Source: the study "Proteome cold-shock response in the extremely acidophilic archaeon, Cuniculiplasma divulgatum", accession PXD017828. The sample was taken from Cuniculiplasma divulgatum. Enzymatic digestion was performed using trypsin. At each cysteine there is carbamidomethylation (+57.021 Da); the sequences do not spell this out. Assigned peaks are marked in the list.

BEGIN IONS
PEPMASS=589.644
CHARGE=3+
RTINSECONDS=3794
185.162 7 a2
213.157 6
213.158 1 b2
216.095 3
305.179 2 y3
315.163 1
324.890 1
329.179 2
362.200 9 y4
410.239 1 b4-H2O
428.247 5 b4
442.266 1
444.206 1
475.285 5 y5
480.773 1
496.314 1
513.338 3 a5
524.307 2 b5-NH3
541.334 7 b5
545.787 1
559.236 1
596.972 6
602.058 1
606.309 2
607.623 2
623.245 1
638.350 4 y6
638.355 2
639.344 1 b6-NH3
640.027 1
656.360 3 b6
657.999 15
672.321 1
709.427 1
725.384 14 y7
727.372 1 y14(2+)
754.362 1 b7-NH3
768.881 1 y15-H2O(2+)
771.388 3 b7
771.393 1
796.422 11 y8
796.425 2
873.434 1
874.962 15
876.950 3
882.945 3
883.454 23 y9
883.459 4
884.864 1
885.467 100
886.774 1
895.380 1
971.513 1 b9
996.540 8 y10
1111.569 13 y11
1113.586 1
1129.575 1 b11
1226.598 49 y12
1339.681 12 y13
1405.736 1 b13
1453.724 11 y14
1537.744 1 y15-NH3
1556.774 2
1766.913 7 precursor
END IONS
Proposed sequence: LVTNLDDLSASYLGSAK
Est. probability: 99%
Modifications: none | Bond coverage: 13 of 16 | Organism: Cuniculiplasma divulgatum